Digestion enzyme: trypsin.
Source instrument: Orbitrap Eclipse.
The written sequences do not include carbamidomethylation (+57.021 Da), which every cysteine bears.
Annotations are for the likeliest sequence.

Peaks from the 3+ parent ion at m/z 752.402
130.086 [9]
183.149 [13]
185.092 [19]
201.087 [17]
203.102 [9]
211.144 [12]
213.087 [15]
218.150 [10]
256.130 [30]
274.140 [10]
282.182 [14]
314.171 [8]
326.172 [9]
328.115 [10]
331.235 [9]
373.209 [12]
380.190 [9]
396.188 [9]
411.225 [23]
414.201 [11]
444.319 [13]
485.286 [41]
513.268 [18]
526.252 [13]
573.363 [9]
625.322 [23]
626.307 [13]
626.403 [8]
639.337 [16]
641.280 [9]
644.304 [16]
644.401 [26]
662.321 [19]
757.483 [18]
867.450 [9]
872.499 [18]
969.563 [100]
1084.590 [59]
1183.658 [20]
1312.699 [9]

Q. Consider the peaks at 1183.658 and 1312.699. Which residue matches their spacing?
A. That is a gap of 129.041, so it matches glutamate (E) (residue mass 129.043).

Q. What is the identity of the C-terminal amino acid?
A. Lysine [K].

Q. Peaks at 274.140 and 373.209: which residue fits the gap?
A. That is a gap of 99.069, so it matches valine (V) (residue mass 99.068).

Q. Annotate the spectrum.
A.
218.150,y2 +AK
331.235,y3 +L
444.319,y4 +L
573.363,y5 +E
644.401,y6 +A
757.483,y7 +I
969.563,y9 +PD
485.286,y9(2+)
1084.590,y10 +D
1183.658,y11 +V
1312.699,y12 +E
203.102,b2 +TT
274.140,b3 +A
373.209,b4 +V
662.321,b7 +MSA
130.086,y1-NH3
185.092,b2-H2O
256.130,b3-H2O
644.304,b7-H2O
183.149,internal PL-CO
201.087,internal AE
211.144,internal PL
213.087,internal DP
282.182,internal APL
314.171,internal LAE
326.172,internal PDI
328.115,internal DPD
411.225,internal PLAE
526.252,internal PDIAE
625.322,internal PLAEVD
639.337,internal PDIAEL

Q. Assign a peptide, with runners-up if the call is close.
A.
1) TTAVMSAPLAEVDPDIAELLAK - 99%

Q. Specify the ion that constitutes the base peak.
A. mz=969.563; ion=y9; description=the last 9 residues (PDIAELLAK), charge 1+